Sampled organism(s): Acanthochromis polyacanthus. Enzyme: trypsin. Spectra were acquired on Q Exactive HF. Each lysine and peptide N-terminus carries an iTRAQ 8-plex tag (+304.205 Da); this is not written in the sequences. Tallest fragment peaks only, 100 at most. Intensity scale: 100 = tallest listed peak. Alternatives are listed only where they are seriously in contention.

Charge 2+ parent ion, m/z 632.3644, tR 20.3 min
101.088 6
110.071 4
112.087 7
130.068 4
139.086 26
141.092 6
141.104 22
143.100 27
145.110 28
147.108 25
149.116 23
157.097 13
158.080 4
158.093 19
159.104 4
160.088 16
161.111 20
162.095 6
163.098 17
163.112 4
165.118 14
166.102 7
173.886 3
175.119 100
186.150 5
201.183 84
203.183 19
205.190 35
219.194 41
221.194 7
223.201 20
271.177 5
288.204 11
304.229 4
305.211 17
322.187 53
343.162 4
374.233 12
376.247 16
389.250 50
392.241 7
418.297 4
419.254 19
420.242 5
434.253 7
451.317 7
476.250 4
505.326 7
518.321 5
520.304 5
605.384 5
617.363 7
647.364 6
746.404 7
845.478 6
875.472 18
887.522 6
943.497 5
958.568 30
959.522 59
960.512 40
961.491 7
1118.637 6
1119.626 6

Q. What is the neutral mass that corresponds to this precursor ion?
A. 1262.714 Da, calculated as (m/z − 1.00728) × 2.

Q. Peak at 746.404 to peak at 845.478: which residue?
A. For a gap of 99.074, the match is valine (V), with residue mass 99.068.

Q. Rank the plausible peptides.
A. NVELDTLR
Certainty: very strong, 99%
Competing matches: -

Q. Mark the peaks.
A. 112.087 imm R-17, 158.093 y1-17, 175.119 y1, 271.177 y2-17, 288.204 y2, 305.211 intact tag, 389.250 y3, 419.254 b1, 518.321 b2, 617.363 y5, 647.364 b3, 746.404 y6, 845.478 y7, 875.472 b5